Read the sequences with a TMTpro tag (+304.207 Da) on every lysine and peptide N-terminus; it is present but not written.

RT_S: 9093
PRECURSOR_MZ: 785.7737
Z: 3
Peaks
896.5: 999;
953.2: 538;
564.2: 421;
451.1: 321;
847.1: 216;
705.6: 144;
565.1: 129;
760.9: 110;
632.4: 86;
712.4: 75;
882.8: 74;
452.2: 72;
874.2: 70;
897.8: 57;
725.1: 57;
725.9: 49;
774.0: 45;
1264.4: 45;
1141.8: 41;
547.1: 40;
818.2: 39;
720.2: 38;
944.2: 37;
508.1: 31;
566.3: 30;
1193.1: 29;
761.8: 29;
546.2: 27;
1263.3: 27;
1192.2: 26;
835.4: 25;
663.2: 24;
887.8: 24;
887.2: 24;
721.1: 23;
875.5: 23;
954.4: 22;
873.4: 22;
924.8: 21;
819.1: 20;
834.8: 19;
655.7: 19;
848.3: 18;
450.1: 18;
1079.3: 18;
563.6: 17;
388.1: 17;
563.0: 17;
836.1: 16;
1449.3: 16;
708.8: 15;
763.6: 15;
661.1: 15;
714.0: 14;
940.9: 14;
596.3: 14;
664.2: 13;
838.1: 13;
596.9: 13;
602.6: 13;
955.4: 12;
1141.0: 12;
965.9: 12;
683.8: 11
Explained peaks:
- 451.1: y_1
- 564.2: y_2
- 663.2: y_3
- 720.2: y_4
- 835.4: y_5
- 1263.3: b_9
- 632.4: b_9(2+)
- 760.9: b_12(2+)
- 847.1: b_14(2+)
- 896.5: b_15(2+)
- 953.2: b_16(2+)
- 546.2: y_2-H2O
- 887.2: b_15-H2O(2+)
- 452.2: y_1+i
- 565.1: y_2+i
- 664.2: y_3+i
- 721.1: y_4+i
Peptide call: ELSQGM(ox)ILAGEADGVLK (confidence 0.99)
Mods: oxidation on M6
Molecular formula: C90[13C]14H177N21[15N]4O33S
Error: -0.8 ppm
Matched intensity: 69%
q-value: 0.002
Neutral mass: 2354.299 Da
Specificity: one end was not made by the enzyme
Order taken from the database: E1-A9, G10-A12

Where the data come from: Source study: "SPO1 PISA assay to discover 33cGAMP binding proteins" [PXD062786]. Sample organism: Bacillus phage SPO1. The sample: material: phage-infected cell lysate; extract: soluble protein after heat treatment (PISA); multiplexed conditions: buffer control, 3′3′-cGAMP 200 µM, 3′3′-cGG 200 µM; heat gradient 48–58 °C. The protease here was trypsin. The fragmentation method was CID, and the measurements were made on Orbitrap Eclipse. The fragment scans are low resolution (about ±0.5 m/z).